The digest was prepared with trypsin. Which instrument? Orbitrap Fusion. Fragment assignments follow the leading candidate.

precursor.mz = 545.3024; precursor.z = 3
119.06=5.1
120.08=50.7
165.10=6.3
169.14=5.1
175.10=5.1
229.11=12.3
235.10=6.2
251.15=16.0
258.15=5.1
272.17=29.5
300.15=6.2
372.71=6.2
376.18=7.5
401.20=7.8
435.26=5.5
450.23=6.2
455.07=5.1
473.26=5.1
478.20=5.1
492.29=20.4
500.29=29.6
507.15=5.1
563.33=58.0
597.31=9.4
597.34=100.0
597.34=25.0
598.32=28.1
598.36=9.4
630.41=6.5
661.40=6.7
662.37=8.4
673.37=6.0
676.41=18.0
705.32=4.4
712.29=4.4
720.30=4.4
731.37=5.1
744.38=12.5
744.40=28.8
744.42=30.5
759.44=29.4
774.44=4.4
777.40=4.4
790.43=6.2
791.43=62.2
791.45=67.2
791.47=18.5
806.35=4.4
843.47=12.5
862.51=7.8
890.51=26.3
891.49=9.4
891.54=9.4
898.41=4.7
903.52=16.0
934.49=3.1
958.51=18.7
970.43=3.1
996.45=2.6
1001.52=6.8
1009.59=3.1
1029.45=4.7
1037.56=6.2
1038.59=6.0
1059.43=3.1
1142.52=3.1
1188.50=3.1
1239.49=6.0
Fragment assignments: 120.08 -> immonium F; 251.15 -> b2; 272.17 -> y2; 372.71 -> y6^2; 492.29 -> b5; 500.29 -> y4; 563.33 -> b6; 597.34 -> y5; 598.32 -> y11-H2O^2; 676.41 -> b7; 744.40 -> y6; 791.45 -> b8; 843.47 -> y7; 862.51 -> a9; 890.51 -> b9; 958.51 -> y8; 1009.59 -> a10; 1037.56 -> b10
Ranked matches:
  HLIGAAIDVFPVEPR (99%)
Formula: C76H120N20O20 | Calculated monoisotopic mass: 1632.8988 Da | Mass error: -8.2 ppm | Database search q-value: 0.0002 | Measured neutral mass: 1632.885 Da | Order not fixed by the main ion series: H1-L2, I3-A5, V12-E13, P14-R15